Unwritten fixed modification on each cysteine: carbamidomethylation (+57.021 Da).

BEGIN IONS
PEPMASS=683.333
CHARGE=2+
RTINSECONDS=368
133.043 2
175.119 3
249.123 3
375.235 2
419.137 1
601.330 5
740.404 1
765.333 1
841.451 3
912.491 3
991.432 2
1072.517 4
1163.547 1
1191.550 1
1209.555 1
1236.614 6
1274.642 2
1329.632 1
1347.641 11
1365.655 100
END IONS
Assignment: EFCATRPELSR
Match confidence: high, 90%
Calculated monoisotopic mass: 1364.6507 Da | Explained intensity: 91% | Backbone bonds with an ion: 4 of 10 | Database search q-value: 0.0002 | Observed mass: 1364.651 Da
Interpreted peaks: 175.12 (y1), 375.24 (y3), 601.33 (y5), 1236.61 (y10), 765.33 (b6), 991.43 (b8), 1191.55 (b10), 740.40 (y6-NH3), 841.45 (y7-NH3), 912.49 (y8-NH3), 1072.52 (y9-NH3), 419.14 (b3-H2O), 249.12 (a2), 1163.55 (a10), 1365.66 (precursor), 133.04 (C(cam) immonium)

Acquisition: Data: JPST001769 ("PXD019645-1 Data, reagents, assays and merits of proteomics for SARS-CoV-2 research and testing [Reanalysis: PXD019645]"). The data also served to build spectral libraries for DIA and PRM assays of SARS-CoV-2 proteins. Enzymatic digestion was performed using trypsin. Instrument of acquisition: Orbitrap Fusion Lumos.